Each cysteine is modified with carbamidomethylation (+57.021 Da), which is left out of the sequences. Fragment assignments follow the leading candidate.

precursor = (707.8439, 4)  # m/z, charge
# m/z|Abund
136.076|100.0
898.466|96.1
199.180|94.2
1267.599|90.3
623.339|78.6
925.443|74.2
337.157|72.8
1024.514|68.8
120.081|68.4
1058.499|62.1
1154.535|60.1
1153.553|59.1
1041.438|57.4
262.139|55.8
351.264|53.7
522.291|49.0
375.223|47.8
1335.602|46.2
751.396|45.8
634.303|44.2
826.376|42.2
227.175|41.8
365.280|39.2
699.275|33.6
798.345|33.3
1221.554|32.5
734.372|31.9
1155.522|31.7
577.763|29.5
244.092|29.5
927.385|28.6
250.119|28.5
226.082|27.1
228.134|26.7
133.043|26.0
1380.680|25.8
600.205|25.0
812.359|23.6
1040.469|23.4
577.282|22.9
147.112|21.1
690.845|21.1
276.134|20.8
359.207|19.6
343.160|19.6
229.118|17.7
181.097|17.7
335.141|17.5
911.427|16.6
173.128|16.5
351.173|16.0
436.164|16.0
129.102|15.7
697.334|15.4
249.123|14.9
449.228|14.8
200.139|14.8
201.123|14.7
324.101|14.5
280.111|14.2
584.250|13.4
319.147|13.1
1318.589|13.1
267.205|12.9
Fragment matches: 147.11: y1 +K, 262.14: y2 +D, 375.22: y3 +L, 522.29: y4 +F, 623.34: y5 +T, 751.40: y6 +Q, 898.47: y7 +F, 1058.50: y8 +C, 1221.55: y9 +Y, 1335.60: y10 +N, 227.18: b2 +LL, 697.33: b6, 826.38: b7 +E, 925.44: b8 +V, 1024.51: b9 +V, 1153.55: b10 +E, 577.28: b10++, 1267.60: b11 +N, 634.30: b11++, 1380.68: b12 +L, 690.85: b12++, 129.10: y1-H2O, 734.37: y6-NH3, 199.18: a2, 200.14: int(NL-CO), 201.12: int(LD-CO), 226.08: int(EN-H2O), 228.13: int(NL), 229.12: int(LD), 244.09: int(EN), 249.12: int(TF), 276.13: int(FQ), 324.10: int(YC), 343.16: int(VEN), 436.16: int(CFQ), 120.08: imm F, 133.04: imm C(cam), 136.08: imm Y
Suggested sequence: LLDSMHEVVENLLNYCFQTFLDK
Est. probability: 99%
Formula: C127H194N30O39S2
Calculated mass: 2827.3561 Da
Precursor error: -3.4 ppm
Bonds covered: 18 of 22
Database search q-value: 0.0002
From protein: Glucocorticoid receptor (NR3C1, P04150)
Organism: Homo sapiens

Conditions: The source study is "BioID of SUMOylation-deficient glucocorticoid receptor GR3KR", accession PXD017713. Organism: Homo sapiens. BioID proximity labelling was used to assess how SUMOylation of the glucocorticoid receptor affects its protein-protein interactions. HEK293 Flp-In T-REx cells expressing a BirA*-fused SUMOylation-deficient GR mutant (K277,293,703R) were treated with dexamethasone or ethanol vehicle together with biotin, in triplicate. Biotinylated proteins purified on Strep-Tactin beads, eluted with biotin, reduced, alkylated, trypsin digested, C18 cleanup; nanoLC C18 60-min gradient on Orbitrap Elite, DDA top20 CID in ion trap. Recorded for this sample: strain: Flp-In 293 T-REx; material: cells; genotype: BirA*-GR3KR SUMOylation-deficient glucocorticoid receptor (K277,293,703R), tetracycline-inducible; treatment: vehicle (ethanol); time: 6 h; extract: Strep-Tactin biotin pull-down. Protein cleavage by trypsin. Spectra were acquired by HCD fragmentation; the instrument was LTQ Orbitrap Elite.